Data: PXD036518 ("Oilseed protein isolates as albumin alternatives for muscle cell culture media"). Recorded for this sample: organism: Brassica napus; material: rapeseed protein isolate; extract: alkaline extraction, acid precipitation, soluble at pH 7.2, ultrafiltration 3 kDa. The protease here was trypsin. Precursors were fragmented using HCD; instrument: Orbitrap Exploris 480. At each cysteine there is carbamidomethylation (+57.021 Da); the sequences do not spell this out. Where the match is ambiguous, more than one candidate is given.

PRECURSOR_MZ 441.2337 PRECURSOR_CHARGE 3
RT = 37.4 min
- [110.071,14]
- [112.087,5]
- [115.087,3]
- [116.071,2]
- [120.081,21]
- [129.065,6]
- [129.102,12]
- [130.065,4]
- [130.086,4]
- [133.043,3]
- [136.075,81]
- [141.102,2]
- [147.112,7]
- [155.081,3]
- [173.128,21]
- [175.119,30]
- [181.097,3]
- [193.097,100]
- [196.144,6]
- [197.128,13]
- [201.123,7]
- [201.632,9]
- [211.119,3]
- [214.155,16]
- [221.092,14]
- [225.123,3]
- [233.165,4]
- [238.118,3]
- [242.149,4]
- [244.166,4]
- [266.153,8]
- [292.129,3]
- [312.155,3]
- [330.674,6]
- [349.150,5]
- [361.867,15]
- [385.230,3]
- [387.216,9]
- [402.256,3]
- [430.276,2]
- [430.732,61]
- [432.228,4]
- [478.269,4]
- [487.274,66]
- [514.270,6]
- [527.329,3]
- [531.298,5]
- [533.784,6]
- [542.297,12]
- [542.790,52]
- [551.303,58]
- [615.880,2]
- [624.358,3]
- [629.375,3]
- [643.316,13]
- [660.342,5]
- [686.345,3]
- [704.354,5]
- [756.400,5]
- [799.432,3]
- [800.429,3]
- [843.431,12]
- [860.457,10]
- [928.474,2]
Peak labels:
175.119: y1
402.256: y3
201.632: y3(2+)
531.298: y4
266.153: y4(2+)
660.342: y5
330.674: y5(2+)
387.216: y6(2+)
860.457: y7
430.732: y7(2+)
487.274: y8(2+)
551.303: y9(2+)
221.092: b2
349.150: b3
385.230: y3-NH3
514.270: y4-NH3
643.316: y5-NH3
756.400: y6-NH3
843.431: y7-NH3
478.269: y8-H2O(2+)
542.297: y9-H2O(2+)
542.790: y9-NH3(2+)
193.097: a2
173.128: internal-IS-CO
201.123: internal-IS
214.155: internal-QI-CO
242.149: internal-QI
292.129: internal-YQ
112.087: imm(R-NH3)
136.075: imm(Y)
First choice: GYQISLEEARR, probability 0.99
Precursor error: +0.5 ppm; Matched intensity: 78%; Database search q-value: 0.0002; Measured neutral mass: 1320.679 Da; Peptide ends: one end was not made by the enzyme